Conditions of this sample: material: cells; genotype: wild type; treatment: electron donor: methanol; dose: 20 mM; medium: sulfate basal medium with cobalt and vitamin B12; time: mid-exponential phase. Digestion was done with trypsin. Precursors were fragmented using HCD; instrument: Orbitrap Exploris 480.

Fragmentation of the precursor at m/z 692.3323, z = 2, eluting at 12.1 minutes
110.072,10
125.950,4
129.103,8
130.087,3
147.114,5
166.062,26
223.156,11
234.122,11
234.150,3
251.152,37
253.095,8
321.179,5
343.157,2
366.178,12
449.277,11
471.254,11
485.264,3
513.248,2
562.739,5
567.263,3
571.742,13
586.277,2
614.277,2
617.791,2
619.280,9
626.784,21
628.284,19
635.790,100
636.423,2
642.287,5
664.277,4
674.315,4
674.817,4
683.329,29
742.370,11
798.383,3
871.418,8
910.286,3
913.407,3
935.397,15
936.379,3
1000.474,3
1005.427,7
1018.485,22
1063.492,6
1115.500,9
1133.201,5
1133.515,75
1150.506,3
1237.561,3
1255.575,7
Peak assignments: 147.114 is y1; 234.150 is y2; 321.179 is y3; 449.277 is y4; 586.277 is y5; 742.370 is y7; 871.418 is y8; 1018.485 is y9; 1133.515 is y10; 567.263 is y10^2+; 635.790 is y11^2+; 251.152 is b2; 366.178 is b3; 513.248 is b4; 642.287 is b5; 798.383 is b7; 935.397 is b8; 1063.492 is b9; 1150.506 is b10; 1237.561 is b11; 619.280 is b11^2+; 129.103 is y1-H2O; 130.087 is y1-NH3; 1000.474 is y9-H2O; 1115.500 is y10-H2O; 626.784 is y11-H2O^2+; 223.156 is a2; 683.329 is p-H2O^2+; 253.095 is int HD; 110.072 is imm H
Suggested sequence: IHDFEGVDKSSK with a sodium ion in place of a proton (+21.982 Da) (unlocalised) (confidence 90%)
Precursor neutral mass: 1382.650 Da